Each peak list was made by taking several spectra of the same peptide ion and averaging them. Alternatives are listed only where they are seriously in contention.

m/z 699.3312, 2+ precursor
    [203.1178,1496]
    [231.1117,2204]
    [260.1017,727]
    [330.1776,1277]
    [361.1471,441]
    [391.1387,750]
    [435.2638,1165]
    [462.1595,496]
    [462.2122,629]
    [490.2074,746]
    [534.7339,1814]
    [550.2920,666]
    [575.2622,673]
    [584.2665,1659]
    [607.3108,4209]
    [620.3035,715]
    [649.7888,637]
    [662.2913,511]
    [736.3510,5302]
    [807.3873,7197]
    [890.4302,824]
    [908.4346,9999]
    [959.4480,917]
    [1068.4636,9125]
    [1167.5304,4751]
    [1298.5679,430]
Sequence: VMVC(+57.02)TAEGDFLR (confidence 0.99)
Modified residues: carbamidomethylation on C4
Elemental formula: C59H96N16O19S2
Theoretical neutral mass: 1396.6479 Da
Matched intensity: 97%
Stretches of unproven order: F10-R12
Peak assignments: {"435.2638": "y3", "550.2920": "y4", "607.3108": "y5", "736.3510": "y6", "807.3873": "y7", "908.4346": "y8", "1068.4636": "y9", "534.7339": "y9++", "1167.5304": "y10", "584.2665": "y10++", "1298.5679": "y11", "649.7888": "y11++", "231.1117": "b2", "330.1776": "b3", "490.2074": "b4", "662.2913": "b6", "890.4302": "y8-H2O", "575.2622": "y10-H2O++", "203.1178": "a2", "462.2122": "a4", "260.1017": "VC(+57.02) internal", "361.1471": "VC(+57.02)T internal", "391.1387": "MVC(+57.02) internal", "462.1595": "C(+57.02)TAE internal"}

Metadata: The biological material was derived from Zea mays. Fragmented using CID.